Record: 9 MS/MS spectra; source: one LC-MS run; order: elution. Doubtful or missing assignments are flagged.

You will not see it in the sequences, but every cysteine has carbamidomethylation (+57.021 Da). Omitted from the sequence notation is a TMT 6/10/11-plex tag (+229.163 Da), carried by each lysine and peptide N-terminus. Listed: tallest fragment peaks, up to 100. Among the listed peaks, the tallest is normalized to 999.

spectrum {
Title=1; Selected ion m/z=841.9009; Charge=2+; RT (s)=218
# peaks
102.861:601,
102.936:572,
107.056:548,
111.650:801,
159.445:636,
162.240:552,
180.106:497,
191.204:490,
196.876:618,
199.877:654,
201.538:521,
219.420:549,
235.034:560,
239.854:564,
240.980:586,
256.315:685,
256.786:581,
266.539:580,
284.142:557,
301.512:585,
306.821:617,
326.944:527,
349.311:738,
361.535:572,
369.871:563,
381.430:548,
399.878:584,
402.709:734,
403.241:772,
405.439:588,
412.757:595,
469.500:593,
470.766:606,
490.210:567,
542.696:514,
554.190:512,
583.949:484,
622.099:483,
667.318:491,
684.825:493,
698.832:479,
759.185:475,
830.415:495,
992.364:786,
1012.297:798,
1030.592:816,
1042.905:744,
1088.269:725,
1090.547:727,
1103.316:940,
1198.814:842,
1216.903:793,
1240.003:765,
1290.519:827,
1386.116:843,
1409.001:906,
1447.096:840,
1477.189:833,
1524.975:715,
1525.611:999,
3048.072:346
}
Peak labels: none made
Call: no confident match

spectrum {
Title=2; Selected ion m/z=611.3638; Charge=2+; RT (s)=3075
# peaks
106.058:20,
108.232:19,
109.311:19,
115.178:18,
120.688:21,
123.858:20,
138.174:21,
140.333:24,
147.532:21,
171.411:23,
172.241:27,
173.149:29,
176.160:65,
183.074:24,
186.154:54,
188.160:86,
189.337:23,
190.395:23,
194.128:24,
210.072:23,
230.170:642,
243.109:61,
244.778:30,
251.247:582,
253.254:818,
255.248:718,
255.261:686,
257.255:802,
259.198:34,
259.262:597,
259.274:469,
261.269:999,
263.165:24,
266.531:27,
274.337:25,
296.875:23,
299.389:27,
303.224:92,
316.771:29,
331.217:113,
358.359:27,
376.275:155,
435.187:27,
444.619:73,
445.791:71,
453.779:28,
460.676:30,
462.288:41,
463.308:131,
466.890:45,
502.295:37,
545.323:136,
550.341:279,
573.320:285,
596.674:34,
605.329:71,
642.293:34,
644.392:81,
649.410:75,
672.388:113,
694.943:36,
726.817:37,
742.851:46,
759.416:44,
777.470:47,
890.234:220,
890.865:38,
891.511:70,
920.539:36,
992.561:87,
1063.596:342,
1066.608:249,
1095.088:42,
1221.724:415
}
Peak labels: 376.275 -> y1 | 463.308 -> y2 | 550.341 -> y3 | 649.410 -> y4 | 777.470 -> y5 | 891.511 -> y6 | 331.217 -> b1 | 573.320 -> b3 | 672.388 -> b4 | 759.416 -> b5 | 303.224 -> a1 | 545.323 -> a3 | 644.392 -> a4 | 1221.724 -> prec | 230.170 -> intact tag
Call: TNQVSSK
Probability: 90%
Close rivals: n/a
Elemental formula: C46[13C]8H94N12[15N]2O17
Calculated monoisotopic mass: 1220.7130 Da

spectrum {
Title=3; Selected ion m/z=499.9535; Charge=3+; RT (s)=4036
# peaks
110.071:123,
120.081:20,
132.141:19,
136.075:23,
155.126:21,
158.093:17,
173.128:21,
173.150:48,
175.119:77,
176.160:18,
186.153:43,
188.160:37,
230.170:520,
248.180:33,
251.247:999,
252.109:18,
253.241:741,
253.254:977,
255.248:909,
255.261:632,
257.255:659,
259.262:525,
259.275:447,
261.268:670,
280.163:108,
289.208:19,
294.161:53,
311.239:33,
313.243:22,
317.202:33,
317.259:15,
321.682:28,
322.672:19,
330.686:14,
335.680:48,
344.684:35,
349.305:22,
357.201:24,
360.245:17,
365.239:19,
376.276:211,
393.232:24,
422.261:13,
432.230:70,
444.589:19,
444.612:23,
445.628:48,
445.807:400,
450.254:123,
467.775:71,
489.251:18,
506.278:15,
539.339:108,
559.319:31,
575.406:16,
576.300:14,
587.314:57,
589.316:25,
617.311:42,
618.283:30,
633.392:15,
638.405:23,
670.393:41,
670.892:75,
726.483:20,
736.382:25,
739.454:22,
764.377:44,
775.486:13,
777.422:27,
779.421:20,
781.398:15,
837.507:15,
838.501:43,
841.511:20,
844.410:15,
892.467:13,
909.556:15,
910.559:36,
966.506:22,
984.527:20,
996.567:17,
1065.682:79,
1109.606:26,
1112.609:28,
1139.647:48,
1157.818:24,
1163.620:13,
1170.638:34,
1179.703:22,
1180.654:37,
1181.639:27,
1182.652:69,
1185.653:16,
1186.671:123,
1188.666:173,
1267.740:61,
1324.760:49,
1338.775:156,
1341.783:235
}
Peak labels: 376.276 -> y1 | 539.339 -> y2 | 638.405 -> y3 | 739.454 -> y4 | 393.232 -> b1 | 450.254 -> b2 | 587.314 -> b3 | 294.161 -> b3^2+ | 344.684 -> b4^2+ | 335.680 -> b4-H2O^2+ | 365.239 -> a1 | 422.261 -> a2 | 559.319 -> a3 | 110.071 -> imm(H) | 136.075 -> imm(Y) | 230.170 -> intact tag
Call: YGHTATVYK
Probability: 90%
Close rivals: n/a
Elemental formula: C64[13C]8H110N14[15N]2O18
Calculated monoisotopic mass: 1496.8393 Da

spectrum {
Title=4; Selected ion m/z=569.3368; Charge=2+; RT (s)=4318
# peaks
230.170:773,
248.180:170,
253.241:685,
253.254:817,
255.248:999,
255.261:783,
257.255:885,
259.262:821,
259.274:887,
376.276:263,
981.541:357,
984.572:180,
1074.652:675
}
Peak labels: none made
Call: unidentified

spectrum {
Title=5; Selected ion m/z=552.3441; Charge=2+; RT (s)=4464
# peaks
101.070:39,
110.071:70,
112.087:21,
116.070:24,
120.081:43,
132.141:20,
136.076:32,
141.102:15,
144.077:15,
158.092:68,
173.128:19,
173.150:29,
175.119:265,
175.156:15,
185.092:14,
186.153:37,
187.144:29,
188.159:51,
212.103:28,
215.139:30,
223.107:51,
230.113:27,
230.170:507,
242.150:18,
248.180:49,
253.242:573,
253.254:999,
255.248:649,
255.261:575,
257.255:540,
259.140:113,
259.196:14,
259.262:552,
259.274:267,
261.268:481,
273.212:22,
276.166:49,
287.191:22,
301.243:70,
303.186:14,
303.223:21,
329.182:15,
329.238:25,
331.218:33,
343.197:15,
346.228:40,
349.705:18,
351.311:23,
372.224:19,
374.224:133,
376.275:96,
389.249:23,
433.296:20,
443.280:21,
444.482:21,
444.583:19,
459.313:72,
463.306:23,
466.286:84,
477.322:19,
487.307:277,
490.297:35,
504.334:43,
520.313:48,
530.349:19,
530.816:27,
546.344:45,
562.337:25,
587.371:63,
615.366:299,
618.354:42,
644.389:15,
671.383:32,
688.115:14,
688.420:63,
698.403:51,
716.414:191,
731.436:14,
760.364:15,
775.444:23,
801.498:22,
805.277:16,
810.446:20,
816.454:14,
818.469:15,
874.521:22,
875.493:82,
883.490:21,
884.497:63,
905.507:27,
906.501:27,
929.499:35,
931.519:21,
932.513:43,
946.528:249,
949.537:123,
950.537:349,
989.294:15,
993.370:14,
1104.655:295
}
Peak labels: none made
Call: not identified
Several fragments fit a peptide of similar m/z: GSIQTLTR (2+), giving 175.119 -> y1 | 276.166 -> y2 | 374.224 -> b2 | 389.249 -> y3 | 487.307 -> b3 | 490.297 -> y4 | 615.366 -> b4 | 618.354 -> y5 | 716.414 -> b5 | 818.469 -> y7

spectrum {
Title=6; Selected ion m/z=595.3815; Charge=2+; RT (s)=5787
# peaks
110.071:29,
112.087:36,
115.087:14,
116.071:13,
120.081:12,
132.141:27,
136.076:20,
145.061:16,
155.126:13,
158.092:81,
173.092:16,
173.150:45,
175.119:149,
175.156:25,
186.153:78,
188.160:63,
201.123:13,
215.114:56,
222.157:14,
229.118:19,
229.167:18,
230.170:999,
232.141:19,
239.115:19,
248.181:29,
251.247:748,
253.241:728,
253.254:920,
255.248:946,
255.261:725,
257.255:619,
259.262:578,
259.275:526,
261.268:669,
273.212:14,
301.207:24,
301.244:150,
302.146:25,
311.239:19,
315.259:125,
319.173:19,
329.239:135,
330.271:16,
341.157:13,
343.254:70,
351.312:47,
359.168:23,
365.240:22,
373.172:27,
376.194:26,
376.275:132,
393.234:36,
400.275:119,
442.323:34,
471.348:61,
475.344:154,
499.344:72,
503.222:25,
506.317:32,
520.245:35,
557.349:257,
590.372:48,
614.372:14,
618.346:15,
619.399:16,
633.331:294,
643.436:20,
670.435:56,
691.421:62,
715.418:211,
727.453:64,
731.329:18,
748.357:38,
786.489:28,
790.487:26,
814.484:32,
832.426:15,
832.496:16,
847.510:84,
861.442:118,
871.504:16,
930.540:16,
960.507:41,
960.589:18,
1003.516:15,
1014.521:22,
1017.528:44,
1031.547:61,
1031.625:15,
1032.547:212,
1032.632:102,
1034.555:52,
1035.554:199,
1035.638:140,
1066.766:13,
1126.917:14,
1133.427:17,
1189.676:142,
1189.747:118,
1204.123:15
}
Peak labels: 376.275 -> y1 | 475.344 -> y2 | 590.372 -> y3 | 691.421 -> y4 | 790.487 -> y5 | 847.510 -> y6 | 343.254 -> b1 | 400.275 -> b2 | 499.344 -> b3 | 715.418 -> b5 | 814.484 -> b6 | 315.259 -> a1 | 471.348 -> a3 | 786.489 -> a6 | 1189.747 -> prec | 230.170 -> intact tag
Call: LGVTDVK
Probability: 75%
Close rivals: n/a
Probable co-eluting peptide: VLDLGSGSGR (2+), giving 175.119 -> y1 | 232.141 -> y2 | 319.173 -> y3 | 376.194 -> y4 | 442.323 -> b2 | 520.245 -> y6 | 557.349 -> b3 | 633.331 -> y7 | 670.435 -> b4 | 727.453 -> b5 | 748.357 -> y8 | 861.442 -> y9 | 871.504 -> b7

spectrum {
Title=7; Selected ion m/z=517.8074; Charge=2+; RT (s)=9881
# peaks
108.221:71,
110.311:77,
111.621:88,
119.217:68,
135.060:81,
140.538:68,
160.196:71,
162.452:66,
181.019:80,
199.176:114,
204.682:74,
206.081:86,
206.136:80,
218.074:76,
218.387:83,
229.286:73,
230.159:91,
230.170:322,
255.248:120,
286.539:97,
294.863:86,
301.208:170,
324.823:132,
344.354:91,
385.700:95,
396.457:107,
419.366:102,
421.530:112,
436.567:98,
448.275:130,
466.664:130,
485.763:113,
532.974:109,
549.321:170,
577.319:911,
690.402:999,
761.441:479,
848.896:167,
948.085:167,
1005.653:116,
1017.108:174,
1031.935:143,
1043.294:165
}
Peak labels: 301.208 -> b1 | 448.275 -> b2 | 577.319 -> b3 | 690.402 -> b4 | 761.441 -> b5 | 549.321 -> a3 | 230.170 -> intact tag
Call: AFELALAA
Probability: 55%
Close rivals: n/a

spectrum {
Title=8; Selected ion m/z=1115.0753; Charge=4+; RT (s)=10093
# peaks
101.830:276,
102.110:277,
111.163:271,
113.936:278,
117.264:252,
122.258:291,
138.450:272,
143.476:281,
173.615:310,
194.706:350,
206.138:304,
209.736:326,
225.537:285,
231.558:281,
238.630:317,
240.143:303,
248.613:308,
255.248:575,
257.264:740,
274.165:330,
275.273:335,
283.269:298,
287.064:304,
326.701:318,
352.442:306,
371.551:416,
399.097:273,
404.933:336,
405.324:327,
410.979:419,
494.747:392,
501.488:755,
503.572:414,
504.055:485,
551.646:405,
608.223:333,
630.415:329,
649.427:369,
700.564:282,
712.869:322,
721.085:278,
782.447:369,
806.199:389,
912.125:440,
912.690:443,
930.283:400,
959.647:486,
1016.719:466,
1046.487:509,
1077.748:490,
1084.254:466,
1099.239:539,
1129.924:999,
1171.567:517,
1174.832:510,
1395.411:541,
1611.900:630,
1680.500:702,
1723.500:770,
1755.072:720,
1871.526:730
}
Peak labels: 326.701 -> y5^2+ | 712.869 -> y12^2+ | 1611.900 -> b14
Call: STPAIIPLTQAMSAQM[+15.9949]DISHVGADRPVPAPFDMNLHINR
Probability: 20%
Close rivals: STPAIIPLTQAM[+15.9949]SAQMDISHVGADRPVPAPFDMNLHINR, 20%; STPAIIPLTQAMSAQMDISHVGADRPVPAPFDM[+15.9949]NLHINR, 15%
The site of the modification is ambiguous.

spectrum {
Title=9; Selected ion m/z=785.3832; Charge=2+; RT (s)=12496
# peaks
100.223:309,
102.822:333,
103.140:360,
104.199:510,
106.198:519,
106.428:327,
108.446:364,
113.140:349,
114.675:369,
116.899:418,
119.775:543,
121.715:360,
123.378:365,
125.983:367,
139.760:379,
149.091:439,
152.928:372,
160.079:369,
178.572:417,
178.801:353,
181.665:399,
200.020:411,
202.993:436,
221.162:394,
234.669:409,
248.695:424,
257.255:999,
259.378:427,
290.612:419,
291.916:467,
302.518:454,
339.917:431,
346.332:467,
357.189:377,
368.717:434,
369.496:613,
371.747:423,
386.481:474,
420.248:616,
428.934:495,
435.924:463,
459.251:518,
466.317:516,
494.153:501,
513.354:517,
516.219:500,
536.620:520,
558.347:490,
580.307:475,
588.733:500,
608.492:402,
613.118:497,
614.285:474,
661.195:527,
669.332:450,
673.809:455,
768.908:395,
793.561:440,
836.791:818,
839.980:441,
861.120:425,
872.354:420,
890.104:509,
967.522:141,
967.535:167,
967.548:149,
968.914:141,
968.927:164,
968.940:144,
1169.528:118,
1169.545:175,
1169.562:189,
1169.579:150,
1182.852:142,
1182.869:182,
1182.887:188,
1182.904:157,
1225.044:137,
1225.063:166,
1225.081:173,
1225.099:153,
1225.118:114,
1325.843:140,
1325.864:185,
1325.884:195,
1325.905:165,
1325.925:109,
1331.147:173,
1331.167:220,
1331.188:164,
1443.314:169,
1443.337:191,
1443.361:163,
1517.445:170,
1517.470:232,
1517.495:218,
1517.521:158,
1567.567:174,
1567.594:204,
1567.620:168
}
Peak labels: none made
Call: none found

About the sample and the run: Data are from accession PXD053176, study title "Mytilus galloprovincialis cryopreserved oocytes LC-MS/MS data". The sample was prepared from Mytilus galloprovincialis. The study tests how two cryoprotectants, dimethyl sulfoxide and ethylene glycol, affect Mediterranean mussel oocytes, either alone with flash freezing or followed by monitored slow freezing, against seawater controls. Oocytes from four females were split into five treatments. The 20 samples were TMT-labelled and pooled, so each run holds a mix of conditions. Recorded for this sample: material: oocytes; multiplexed conditions: seawater control, DMSO 1.5 M, ethylene glycol 1.5 M, each cryoprotectant with flash freezing or monitored slow freezing; fraction: 5. For digestion, trypsin was used. Instrument for these spectra: LTQ Orbitrap Elite.